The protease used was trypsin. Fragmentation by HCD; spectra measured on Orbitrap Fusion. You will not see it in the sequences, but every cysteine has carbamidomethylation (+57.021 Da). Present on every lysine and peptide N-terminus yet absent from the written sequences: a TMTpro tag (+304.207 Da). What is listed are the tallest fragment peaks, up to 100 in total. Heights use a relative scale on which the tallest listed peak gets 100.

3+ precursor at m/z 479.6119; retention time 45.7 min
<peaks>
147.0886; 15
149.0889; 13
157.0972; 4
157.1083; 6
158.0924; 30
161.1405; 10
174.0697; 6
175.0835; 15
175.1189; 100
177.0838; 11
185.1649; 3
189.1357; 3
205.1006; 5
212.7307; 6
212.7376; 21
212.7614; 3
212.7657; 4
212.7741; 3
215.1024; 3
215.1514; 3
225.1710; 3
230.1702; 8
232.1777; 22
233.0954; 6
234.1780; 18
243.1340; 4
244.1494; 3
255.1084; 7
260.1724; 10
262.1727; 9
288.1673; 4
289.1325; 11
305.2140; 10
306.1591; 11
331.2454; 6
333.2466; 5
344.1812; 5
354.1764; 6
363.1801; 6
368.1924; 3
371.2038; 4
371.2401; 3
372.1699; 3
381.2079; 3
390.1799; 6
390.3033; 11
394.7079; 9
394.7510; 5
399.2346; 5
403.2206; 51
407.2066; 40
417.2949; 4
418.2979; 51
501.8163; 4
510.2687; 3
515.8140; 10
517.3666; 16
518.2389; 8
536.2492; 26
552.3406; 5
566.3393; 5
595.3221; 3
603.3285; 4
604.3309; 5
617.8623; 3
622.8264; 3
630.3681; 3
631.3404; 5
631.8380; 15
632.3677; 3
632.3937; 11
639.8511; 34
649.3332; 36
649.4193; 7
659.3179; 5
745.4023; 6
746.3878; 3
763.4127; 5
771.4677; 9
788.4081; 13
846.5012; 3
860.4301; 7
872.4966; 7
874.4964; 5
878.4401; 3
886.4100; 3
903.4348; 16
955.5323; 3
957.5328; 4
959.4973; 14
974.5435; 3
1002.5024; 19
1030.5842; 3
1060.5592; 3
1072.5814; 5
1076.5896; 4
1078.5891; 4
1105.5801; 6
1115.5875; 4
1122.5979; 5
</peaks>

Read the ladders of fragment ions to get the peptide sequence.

With a charge of 3+, the precursor at m/z 479.6119 amounts to 1435.814 Da as a neutral molecule.

Here is the y series, read from the C-terminus and starting from water plus a proton (19.018):
y1 175.1189: +156.1011 = R
y2 306.1591: +131.0402 = M
y3 407.2066: +101.0475 = T
y4 536.2492: +129.0426 = E
y5 649.3332: +113.0840 = L/I
From the end of the y ladder to the whole peptide (MH+): 787.49 = a stretch that the mass alone does not identify

b series read N-terminus first; origin at a proton (1.007):
b1 418.2979: +417.2906 = L/I with the terminal +304.21
b2 517.3666: +99.0687 = V
b3 632.3937: +115.0271 = D

Given the precursor mass, the b ion at 632.3937 and the y ion at 649.3332 break bonds that are 156.10 apart: R

Result: LVDRLETMR, 1435.814 Da (calculated). The ladders do not distinguish L from I.

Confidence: very strong
Peak identities: 175.1189 -> y1; 403.2206 -> y6^2; 418.2979 -> b1; 407.2066 -> y3; 649.3332 -> y5; 158.0924 -> y1-NH3; 536.2492 -> y4; 1002.5024 -> y8-NH3; 903.4348 -> y7-NH3; 517.3666 -> b2; 788.4081 -> y6-NH3; 306.1591 -> y2; 289.1325 -> y2-NH3; 632.3937 -> b3; 390.3033 -> a1; 515.8140 -> b6^2; 305.2140 -> intact tag; 771.4677 -> b4-NH3; 394.7079 -> y6-NH3^2; 518.2389 -> y4-H2O; 157.1083 -> y1-H2O; 233.0954 -> int. TM; 390.1799 -> y3-NH3; 399.2346 -> int. RLE; 205.1006 -> int. TM-CO; 394.7510 -> b4^2; 566.3393 -> b7^2; 344.1812 -> int. LET; 243.1340 -> int. LE; 371.2038 -> int. VDR; 215.1024 -> int. VD; 510.2687 -> y8^2